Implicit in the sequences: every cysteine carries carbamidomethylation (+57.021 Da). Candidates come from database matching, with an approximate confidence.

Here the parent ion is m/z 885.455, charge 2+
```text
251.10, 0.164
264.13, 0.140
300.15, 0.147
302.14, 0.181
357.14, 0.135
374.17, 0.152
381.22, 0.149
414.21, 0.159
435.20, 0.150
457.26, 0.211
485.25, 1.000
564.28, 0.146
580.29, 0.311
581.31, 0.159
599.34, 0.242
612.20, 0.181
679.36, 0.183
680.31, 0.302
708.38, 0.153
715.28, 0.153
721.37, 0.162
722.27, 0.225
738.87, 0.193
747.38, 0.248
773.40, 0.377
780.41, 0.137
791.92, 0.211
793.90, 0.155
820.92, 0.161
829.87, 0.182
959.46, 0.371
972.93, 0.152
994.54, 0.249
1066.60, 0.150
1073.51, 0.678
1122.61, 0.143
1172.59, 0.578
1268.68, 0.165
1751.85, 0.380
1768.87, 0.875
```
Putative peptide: AIWNIVNWQNVEQR
Posterior probability: 90%
Modifications: none | Chemical formula: C80H120N24O22 | Bond coverage: 5 of 13 | Order not fixed by the main ion series: A1-N4, Q9-R14
Assigned peaks: 414.21 = y3-18 | 457.26 = a4 | 485.25 = b4 | 581.31 = b5-17 | 773.40 = y6 | 959.46 = y7 | 1073.51 = y8 | 1172.59 = y9

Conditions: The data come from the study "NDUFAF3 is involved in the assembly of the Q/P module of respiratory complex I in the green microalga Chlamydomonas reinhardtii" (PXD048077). The biological source of the sample is Chlamydomonas reinhardtii. Recorded for this sample: material: purified mitochondria; extract: immunoprecipitation eluate. Proteins were cut into peptides with trypsin. The instrument in this experiment was Q Exactive.